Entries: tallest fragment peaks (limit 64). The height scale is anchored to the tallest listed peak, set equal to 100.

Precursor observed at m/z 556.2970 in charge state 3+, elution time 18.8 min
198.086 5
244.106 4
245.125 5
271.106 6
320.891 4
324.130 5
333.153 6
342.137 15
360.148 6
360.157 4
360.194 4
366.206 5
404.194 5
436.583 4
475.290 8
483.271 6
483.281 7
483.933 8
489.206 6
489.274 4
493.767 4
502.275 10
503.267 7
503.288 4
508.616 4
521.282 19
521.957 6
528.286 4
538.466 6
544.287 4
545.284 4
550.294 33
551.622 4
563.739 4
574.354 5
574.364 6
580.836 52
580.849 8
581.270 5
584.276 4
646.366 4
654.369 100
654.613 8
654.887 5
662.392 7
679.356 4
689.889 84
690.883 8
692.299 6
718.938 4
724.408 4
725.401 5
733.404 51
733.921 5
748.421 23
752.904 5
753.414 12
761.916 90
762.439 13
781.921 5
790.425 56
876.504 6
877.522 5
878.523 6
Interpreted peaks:
654.37 y12++
761.92 y15++
689.89 y13++
790.43 y16++
580.84 y11++
733.40 y14++
550.29 prec-H2O+++
748.42 y7
342.14 b5-H2O
475.29 y4
271.11 b4-H2O
333.15 int(FGQ)
360.15 b5
692.30 b8
489.21 b6-H2O
752.90 y15-H2O++
574.35 y5
404.19 int(AFGQ)
489.27 y14+++
Proposed peptide: SGGSAFGQVKSSVSQIK
Confidence: very strong, 99%
Modifications: none | Calculated mass: 1665.8686 Da | Intensity explained: 68% | Backbone bonds with an ion: 10 of 16 | Observed mass: 1665.869 Da | Residues whose order the peaks leave open: G7-Q8, V9-K10, S14-K17

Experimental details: The biological material was derived from Mus musculus. The sample: material: muscle; extract: endogenous peptide extract. Enzyme field: none; sample not digested. The spectra were recorded on timsTOF HT.